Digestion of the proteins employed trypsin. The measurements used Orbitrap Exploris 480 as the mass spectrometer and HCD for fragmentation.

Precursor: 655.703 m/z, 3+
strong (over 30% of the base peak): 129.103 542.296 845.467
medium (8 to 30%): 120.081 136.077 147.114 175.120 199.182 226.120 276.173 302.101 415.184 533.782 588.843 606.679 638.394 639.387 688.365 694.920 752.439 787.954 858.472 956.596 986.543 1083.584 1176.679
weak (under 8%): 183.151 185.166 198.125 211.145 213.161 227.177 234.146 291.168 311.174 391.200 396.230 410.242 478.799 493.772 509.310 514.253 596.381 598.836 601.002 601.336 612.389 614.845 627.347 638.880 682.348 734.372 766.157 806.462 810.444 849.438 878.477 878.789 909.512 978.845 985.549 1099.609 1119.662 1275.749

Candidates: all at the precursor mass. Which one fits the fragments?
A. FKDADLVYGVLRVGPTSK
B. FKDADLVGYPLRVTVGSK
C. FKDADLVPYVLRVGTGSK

Chosen: B (FKDADLVGYPLRVTVGSK). Series b and y, matched ions: 14 for A, 16 for B and 13 for C.

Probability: 0.99
Peak annotations:
  129.103 y1-H2O
  845.467 y16++
  606.679 y17+++
  120.081 immonium F
  956.596 y9
  1176.679 y11
  787.954 y15++
  302.101 int(DAD)
  276.173 b2
  752.439 y14++
  694.920 y13++
  588.843 y11++
  136.077 immonium Y
  415.184 int(DADL)
  147.114 y1
  909.512 y17++
  478.799 y9++
  391.200 b3
  291.168 y3
  1275.749 y12
  1119.662 y10
  234.146 y2